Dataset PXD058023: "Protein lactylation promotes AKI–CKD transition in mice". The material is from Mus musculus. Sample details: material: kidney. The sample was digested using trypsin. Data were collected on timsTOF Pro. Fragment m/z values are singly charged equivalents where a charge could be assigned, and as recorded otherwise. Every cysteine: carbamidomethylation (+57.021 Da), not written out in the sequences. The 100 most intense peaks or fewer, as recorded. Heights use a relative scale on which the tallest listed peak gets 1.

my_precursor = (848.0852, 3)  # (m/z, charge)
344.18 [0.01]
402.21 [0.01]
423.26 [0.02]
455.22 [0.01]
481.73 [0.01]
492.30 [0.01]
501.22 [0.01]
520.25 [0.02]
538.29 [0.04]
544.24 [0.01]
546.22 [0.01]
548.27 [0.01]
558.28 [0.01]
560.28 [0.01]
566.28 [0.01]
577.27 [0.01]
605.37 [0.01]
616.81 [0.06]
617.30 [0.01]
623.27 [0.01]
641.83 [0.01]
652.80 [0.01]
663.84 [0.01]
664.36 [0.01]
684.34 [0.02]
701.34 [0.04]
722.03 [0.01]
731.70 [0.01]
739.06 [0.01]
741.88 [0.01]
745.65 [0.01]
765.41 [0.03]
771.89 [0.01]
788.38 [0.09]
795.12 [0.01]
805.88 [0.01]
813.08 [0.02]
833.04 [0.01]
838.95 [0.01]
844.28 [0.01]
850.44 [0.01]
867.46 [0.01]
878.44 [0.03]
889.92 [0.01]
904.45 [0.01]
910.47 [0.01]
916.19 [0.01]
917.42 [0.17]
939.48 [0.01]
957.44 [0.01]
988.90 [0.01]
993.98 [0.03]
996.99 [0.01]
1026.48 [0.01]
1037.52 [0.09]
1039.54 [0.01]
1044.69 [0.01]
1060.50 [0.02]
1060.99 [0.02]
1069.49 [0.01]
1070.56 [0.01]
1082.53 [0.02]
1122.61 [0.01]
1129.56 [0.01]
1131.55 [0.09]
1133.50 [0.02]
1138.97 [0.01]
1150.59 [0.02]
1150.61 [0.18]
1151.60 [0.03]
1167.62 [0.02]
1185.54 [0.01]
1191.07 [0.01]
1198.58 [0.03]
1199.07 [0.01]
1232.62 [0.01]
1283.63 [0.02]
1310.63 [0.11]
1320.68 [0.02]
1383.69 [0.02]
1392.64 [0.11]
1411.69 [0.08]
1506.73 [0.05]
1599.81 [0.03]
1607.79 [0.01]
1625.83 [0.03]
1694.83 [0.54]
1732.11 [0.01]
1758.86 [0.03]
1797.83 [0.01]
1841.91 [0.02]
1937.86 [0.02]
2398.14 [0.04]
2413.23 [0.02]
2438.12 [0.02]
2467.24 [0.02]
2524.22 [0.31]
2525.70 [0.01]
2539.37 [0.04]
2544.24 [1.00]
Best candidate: IQHILCTGNLCTK[+86.0368]ESYDYLK, 0.90
Modified residues: hydroxyisobutyrylation on K13; Formula: C111H176N28O36S2; Monoisotopic mass: 2541.2243 Da; Mass error: +3.7 ppm; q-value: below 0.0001; Protein: Vacuolar protein sorting-associated protein 29 (Vps29, Q9QZ88); Protein's organism: Mus musculus; Observed mass: 2541.234 Da; Residues the ladder does not order: I1-H3, T7-N9, Y18-L19
Fragment assignments: 423.26 -> y3+; 492.30 -> b4+; 538.29 -> y4+; 566.28 -> y8++; 605.37 -> b5+; 616.81 -> y9++; 701.34 -> y5+; 765.41 -> b6+; 788.38 -> y6+; 917.42 -> y7+; 993.98 -> b16-H2O++; 1037.52 -> b9+; 1060.50 -> b17++; 1082.53 -> y17++; 1122.61 -> a10+; 1131.55 -> y8+; 1133.50 -> b18-NH3++; 1150.61 -> b10+; 1151.60 -> b10+ iso1; 1198.58 -> b19++; 1232.62 -> y9+; 1310.63 -> b11+; 1383.69 -> a12+; 1392.64 -> y10+; 1411.69 -> b12+; 1607.79 -> b13-H2O+; 1625.83 -> b13+; 1841.91 -> b15+; 1937.86 -> y15+